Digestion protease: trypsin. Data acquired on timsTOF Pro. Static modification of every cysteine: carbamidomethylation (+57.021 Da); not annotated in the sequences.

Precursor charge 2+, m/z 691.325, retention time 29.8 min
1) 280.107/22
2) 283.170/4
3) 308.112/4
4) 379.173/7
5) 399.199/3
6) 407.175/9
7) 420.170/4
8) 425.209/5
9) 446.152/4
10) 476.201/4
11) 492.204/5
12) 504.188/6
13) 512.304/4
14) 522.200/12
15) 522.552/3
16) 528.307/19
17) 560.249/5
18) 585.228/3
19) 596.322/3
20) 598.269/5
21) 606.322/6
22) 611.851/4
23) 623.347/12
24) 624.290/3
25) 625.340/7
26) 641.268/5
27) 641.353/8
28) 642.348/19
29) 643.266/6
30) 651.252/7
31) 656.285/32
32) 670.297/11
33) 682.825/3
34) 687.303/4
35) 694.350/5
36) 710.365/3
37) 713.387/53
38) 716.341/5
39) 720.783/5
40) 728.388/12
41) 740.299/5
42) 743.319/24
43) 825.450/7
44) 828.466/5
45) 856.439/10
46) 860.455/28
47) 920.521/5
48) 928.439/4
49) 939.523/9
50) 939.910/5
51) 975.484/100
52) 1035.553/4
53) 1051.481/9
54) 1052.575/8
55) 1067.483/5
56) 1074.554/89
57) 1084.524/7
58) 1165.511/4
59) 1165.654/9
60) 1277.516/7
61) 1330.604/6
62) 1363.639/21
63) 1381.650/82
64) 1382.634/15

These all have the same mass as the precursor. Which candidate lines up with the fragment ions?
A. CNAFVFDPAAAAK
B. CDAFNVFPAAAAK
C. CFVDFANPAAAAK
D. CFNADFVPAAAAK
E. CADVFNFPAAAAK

Final answer: C, CFVDFANPAAAAK. Ion matches (b and y): 1 for A, 2 for B, 10 for C, 3 for D and 2 for E.

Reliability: 99%
Annotated peaks:
528.307  y6
642.348  y7
713.387  y8
860.455  y9
975.484  y10
1074.554  y11
308.112  b2
407.175  b3
522.200  b4
740.299  b6
625.340  y7-NH3
504.188  b4-H2O
651.252  b5-H2O
280.107  a2
379.173  a3
682.825  prec-NH3(2+)
1381.650  prec